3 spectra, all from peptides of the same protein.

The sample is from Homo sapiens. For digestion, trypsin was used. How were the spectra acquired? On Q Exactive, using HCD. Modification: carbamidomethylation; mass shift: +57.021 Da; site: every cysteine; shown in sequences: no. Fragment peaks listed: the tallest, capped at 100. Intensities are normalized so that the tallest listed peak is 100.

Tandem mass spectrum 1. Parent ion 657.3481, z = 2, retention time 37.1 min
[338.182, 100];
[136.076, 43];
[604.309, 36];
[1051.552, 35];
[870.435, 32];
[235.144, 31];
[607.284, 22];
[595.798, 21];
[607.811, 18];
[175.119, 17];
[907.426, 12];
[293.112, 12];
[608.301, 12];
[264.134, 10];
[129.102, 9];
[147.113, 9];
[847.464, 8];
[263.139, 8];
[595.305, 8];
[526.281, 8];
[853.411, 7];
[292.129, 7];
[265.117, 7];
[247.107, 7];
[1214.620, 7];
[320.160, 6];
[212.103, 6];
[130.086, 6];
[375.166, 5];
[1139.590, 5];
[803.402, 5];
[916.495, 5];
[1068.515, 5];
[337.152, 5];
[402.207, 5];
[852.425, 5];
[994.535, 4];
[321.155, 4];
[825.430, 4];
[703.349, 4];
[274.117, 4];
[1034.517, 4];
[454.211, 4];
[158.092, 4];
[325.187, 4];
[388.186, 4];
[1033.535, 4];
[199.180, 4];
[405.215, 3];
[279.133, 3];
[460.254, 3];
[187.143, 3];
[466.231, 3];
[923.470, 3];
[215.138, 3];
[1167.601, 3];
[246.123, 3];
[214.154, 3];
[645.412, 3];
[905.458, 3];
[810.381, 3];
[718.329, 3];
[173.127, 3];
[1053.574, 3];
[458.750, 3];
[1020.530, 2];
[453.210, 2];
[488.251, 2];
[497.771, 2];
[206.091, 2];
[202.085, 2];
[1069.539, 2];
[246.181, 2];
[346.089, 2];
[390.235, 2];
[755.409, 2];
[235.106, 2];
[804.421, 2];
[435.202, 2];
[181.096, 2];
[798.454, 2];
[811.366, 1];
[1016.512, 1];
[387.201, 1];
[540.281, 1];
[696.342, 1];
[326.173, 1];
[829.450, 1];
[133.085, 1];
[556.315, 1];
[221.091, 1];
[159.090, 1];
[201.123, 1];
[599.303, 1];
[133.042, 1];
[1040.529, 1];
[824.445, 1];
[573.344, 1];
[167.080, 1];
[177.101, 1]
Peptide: VYGFSDRVGSVK
Conf.: high
Competing matches: -
Peak labels: 129.102 (y1-H2O) | 130.086 (y1-NH3) | 136.076 (immonium Y) | 147.113 (y1) | 235.144 (a2) | 246.181 (y2) | 263.139 (b2) | 274.117 (internal GFS-H2O) | 292.129 (internal GFS) | 320.160 (b3) | 390.235 (y4) | 497.771 (y9 2+) | 526.281 (y10 2+) | 599.303 (y11-NH3 2+) | 607.811 (y11 2+) | 645.412 (y6) | 829.450 (y8-H2O) | 847.464 (y8) | 907.426 (b8-NH3) | 994.535 (y9) | 1033.535 (y10-H2O) | 1034.517 (y10-NH3) | 1051.552 (y10) | 1068.515 (b10) | 1214.620 (y11)

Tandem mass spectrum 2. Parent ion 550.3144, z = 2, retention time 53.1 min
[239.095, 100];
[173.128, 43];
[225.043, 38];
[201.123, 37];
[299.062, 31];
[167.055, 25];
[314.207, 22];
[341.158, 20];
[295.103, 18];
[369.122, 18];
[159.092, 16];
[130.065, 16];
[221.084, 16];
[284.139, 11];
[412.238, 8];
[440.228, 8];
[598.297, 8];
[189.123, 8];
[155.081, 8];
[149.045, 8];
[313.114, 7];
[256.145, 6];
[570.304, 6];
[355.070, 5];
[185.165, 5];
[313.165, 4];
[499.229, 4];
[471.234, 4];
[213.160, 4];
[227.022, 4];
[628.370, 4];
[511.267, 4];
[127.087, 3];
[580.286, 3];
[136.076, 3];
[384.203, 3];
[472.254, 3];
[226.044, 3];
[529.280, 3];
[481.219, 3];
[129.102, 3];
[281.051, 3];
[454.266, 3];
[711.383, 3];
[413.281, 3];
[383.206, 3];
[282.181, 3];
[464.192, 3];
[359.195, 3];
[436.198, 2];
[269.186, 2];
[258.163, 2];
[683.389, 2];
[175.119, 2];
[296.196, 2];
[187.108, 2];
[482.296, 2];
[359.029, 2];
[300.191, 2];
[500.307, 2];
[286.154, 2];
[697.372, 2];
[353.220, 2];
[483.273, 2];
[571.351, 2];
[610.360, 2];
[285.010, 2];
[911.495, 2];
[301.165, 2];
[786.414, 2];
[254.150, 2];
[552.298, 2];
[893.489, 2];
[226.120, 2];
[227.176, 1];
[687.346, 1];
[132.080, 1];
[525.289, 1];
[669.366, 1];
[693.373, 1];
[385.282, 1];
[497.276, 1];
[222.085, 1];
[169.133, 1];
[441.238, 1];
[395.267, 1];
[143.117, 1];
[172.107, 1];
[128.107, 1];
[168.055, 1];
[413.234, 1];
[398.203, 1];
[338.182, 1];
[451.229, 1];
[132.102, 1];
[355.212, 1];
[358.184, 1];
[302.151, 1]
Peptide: SIIVSAGPWVA
Conf.: high
Competing matches: -
Peak labels: 159.092 (immonium W) | 173.128 (a2) | 189.123 (y2) | 201.123 (b2) | 226.120 (internal AGP) | 282.181 (internal IVS-H2O) | 296.196 (b3-H2O) | 300.191 (internal IVS) | 314.207 (b3) | 383.206 (internal PWV) | 385.282 (a4) | 395.267 (b4-H2O) | 413.281 (b4) | 440.228 (internal GPWV) | 472.254 (y4) | 482.296 (b5-H2O) | 500.307 (b5) | 529.280 (y5) | 571.351 (b6) | 610.360 (b7-H2O) | 628.370 (b7) | 687.346 (y7) | 786.414 (y8) | 893.489 (b9-H2O) | 911.495 (b9)

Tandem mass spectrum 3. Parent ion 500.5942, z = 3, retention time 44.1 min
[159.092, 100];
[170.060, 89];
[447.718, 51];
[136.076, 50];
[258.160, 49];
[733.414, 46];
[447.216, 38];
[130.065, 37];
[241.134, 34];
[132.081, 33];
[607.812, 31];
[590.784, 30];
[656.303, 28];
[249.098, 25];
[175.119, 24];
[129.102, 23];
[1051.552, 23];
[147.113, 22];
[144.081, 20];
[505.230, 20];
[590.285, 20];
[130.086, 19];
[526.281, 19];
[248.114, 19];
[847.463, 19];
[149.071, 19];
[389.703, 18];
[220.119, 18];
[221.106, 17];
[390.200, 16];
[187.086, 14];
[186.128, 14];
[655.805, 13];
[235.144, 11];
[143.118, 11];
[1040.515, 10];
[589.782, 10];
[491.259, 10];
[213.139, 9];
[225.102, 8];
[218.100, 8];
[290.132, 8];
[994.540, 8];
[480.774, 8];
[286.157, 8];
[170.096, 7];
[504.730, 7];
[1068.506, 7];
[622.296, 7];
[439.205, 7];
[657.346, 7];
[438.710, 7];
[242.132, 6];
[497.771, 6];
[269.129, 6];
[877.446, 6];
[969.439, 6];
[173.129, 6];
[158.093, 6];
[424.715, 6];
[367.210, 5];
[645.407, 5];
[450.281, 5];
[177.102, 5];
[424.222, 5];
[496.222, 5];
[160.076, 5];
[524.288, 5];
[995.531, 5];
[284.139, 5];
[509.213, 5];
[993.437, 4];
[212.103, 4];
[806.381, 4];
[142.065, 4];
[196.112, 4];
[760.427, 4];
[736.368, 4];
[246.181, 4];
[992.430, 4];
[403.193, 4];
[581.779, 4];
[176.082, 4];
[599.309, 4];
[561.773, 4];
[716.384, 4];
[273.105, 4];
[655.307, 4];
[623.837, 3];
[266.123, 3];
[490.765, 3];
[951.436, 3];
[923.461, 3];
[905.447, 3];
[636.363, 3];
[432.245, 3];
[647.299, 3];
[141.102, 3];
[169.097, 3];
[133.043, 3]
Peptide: WVYGFSDRVGSVK
Conf.: high
Competing matches: -
Peak labels: 129.102 (y1-H2O) | 130.086 (y1-NH3) | 136.076 (immonium Y) | 147.113 (y1) | 159.092 (immonium W) | 246.181 (y2) | 258.160 (a2) | 286.157 (b2) | 497.771 (y9 2+) | 526.281 (y10 2+) | 607.812 (y11 2+) | 645.407 (y6) | 657.346 (y12 2+) | 760.427 (y7) | 847.463 (y8) | 994.540 (y9) | 1051.552 (y10)

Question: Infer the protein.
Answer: Beta-crystallin B1 (CRYBB1, P53674).

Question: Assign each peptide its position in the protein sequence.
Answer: SIIVSAGPWVA (93-103), WVYGFSDRVGSVK (175-187), VYGFSDRVGSVK (176-187).

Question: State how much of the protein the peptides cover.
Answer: 10%, that is 24 of 252 residues.